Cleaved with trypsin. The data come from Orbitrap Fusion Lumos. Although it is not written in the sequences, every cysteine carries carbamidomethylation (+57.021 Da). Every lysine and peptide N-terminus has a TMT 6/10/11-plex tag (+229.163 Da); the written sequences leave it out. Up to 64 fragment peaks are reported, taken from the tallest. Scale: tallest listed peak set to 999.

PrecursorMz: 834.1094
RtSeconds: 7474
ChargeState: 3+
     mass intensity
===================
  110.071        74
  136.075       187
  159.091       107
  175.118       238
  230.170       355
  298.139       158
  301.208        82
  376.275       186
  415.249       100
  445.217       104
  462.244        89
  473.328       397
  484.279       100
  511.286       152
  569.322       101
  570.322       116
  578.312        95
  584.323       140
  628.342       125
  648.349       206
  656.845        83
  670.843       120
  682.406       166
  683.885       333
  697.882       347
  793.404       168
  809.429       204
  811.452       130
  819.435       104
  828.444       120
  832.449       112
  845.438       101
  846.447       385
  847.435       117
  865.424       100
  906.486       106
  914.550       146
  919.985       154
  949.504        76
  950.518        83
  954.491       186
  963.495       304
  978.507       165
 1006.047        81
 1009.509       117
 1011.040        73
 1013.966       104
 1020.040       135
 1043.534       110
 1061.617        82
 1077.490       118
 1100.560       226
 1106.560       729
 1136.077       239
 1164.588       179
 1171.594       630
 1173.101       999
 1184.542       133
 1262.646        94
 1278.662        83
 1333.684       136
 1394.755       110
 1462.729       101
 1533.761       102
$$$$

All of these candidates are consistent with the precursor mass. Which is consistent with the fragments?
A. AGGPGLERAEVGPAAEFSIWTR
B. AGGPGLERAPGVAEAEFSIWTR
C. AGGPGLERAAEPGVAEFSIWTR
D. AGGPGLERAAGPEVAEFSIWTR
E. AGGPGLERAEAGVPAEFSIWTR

Choice E, AGGPGLERAEAGVPAEFSIWTR.

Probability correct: 0.99
Ion assignments: {"175.118": "y1", "462.244": "y3", "809.429": "y6", "1009.509": "y8", "1106.560": "y9", "1262.646": "y11", "1333.684": "y12", "1462.729": "y13", "1533.761": "y14", "845.438": "y15(2+)", "1043.534": "y19(2+)", "1100.560": "y21(2+)", "301.208": "b1", "415.249": "b3", "569.322": "b5", "682.406": "b6", "811.452": "b7", "484.279": "b8(2+)", "584.323": "b10(2+)", "648.349": "b12(2+)", "1394.755": "b13", "697.882": "b13(2+)", "846.447": "b16(2+)", "919.985": "b17(2+)", "963.495": "b18(2+)", "1020.040": "b19(2+)", "445.217": "y3-NH3", "950.518": "b8-NH3", "511.286": "b9-NH3(2+)", "1278.662": "b12-NH3", "954.491": "b18-H2O(2+)", "1011.040": "b19-H2O(2+)", "298.139": "int. PAE", "159.091": "immonium W", "230.170": "intact tag"}